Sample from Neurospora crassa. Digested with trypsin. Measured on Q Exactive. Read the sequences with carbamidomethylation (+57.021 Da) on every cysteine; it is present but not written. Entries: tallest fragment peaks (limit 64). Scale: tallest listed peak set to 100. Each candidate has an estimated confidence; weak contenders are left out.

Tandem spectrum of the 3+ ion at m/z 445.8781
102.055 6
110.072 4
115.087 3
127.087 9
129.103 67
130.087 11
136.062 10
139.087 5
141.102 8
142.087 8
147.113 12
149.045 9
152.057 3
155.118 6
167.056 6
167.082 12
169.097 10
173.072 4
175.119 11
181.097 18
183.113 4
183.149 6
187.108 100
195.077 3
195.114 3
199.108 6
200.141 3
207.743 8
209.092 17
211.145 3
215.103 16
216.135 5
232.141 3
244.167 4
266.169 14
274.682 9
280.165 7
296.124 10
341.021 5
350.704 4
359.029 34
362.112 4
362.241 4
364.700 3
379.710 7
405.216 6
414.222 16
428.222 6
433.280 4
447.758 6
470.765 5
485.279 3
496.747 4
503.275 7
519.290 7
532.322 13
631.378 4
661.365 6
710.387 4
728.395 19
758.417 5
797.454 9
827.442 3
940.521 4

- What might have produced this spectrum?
  DVEPPS[Phospho]PTASKK [confident, 99%]

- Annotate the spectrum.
  187.108 a2 | 129.103 y1-H2O | 215.103 b2 | 147.113 y1 | 130.087 y1-NH3 | 797.454 y8-H3PO4 | 447.758 y9-H3PO4^2+ | 102.055 E immonium | 433.280 y4 | 362.112 int PPS[Phospho] | 631.378 y6 | 350.704 y7-H3PO4^2+ | 496.747 y9^2+ | 362.241 y3